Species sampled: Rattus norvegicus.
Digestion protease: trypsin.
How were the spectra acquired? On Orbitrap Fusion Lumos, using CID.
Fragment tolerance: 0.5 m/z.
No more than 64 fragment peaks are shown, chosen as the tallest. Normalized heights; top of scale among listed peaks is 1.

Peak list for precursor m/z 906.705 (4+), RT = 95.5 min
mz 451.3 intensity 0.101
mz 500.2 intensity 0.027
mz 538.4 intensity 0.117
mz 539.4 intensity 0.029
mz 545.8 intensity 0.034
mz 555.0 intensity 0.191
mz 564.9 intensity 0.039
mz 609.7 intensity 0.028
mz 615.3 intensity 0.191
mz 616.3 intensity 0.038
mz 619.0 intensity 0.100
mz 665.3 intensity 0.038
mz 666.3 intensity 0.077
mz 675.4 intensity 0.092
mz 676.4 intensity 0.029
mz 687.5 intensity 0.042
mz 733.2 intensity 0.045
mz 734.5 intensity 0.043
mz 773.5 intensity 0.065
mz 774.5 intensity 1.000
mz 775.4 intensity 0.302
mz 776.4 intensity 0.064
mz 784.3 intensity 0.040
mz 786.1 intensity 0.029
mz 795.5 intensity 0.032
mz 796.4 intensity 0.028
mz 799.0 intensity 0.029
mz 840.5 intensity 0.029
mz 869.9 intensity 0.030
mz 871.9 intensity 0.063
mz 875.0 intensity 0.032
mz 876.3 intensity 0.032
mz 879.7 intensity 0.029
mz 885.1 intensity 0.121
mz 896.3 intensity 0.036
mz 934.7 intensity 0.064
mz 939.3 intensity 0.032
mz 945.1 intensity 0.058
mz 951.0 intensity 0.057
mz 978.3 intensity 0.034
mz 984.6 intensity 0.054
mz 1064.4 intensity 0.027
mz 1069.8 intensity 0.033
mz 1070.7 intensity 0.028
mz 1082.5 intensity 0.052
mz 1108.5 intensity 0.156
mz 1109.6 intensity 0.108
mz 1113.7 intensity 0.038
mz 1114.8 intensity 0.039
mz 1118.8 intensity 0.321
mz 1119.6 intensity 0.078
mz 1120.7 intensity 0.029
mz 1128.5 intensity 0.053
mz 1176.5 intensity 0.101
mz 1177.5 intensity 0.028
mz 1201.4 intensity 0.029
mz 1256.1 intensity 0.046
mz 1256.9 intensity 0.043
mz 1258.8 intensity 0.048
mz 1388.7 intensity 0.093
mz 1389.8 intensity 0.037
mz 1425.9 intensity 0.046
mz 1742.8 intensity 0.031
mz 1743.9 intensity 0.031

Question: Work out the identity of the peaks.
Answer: 451.3 = y1+ | 538.4 = y2+ | 539.4 = y2+ 13C | 555.0 = y7++ | 619.0 = y8++ | 666.3 = y3+ | 675.4 = b4+ | 676.4 = b4+ 13C | 774.5 = b5+ | 775.4 = b5+ 13C | 795.5 = y4+ | 869.9 = b14-H2O++ | 885.1 = y13++ | 984.6 = b7+ | 1108.5 = y7+ | 1109.6 = y7+ 13C | 1113.7 = b8+ | 1118.8 = y18++ | 1176.5 = y19++ | 1256.1 = y20++ | 1258.8 = b21++ | 1388.7 = b10+ | 1389.8 = b10+ 13C

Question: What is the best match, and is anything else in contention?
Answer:
- [TMTpro]-AEGLVPLEC[Carbamidomethyl]DPPSSVSDTTQQPSEEQSK[TMTpro] (firm)